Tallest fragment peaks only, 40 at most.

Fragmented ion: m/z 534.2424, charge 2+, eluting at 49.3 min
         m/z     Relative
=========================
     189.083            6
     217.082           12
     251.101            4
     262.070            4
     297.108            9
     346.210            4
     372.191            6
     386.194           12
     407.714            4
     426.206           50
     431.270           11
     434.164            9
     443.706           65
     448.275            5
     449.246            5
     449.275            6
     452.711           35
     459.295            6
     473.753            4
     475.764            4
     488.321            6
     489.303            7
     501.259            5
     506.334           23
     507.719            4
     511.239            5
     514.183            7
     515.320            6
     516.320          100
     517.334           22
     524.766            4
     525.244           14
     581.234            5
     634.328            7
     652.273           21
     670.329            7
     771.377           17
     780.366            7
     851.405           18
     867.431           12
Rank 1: SEAKAFHDY
Assignment confidence: confident, 99%
Molecular formula: C48H66N12O16
Calculated monoisotopic mass: 1066.4720 Da
Precursor mass error: -1.6 ppm
Intensity explained: 43%
Bond coverage: 7 of 8
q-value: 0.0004
Precursor neutral mass: 1066.470 Da
Residues whose order the peaks leave open: S1-E2
Fragment annotation:
443.706 b8++
426.206 y7++
652.273 y5+
851.405 y7+
771.377 b7+
525.244 precursor-H2O++
386.194 b7++
217.082 b2+
434.164 y3+
297.108 y2+
780.366 y6+
581.234 y4+

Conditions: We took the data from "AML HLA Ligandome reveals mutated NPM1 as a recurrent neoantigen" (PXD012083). Taxonomy: Homo sapiens. Sample conditions: material: peripheral blood mononuclear cells; clinical group: acute myeloid leukemia; extract: HLA-bound peptides (immunoprecipitation). Was there a digestion step? No, the peptides were measured without protease treatment. Which fragmentation method? CID.